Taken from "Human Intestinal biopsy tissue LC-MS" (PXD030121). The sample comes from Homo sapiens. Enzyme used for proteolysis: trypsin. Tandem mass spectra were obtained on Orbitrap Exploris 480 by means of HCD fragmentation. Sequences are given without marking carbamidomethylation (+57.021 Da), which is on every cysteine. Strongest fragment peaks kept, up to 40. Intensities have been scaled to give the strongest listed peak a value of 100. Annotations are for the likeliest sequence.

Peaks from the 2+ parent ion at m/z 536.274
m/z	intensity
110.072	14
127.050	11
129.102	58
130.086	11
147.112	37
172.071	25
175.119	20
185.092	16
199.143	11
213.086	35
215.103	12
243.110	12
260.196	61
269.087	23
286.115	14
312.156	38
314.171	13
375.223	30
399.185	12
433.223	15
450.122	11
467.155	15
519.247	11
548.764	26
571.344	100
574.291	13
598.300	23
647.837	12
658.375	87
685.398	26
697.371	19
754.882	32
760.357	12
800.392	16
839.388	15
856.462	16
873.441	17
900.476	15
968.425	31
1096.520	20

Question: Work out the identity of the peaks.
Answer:
y1-H2O: 129.10
y1-NH3: 130.09
y1: 147.11
b2: 172.07
int. SP: 185.09
int. VD: 215.10
int. NQ: 243.11
y2: 260.20
b3-NH3: 269.09
b3: 286.12
int. PVD: 312.16
y3: 375.22
int. SPVD: 399.19
y5: 571.34
y6: 658.38
y8: 900.48

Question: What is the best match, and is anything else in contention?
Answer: {"GNNQSPVDIK": 0.99}

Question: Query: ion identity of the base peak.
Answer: The annotation at m/z 571.344 is y5, which stands for the last 5 residues (PVDIK), charge 1+.

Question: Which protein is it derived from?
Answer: Carbonic anhydrase 1 (CA1, P00915), residues 26 to 35.

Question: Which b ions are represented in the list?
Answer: b2 and b3.

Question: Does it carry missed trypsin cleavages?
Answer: No, none.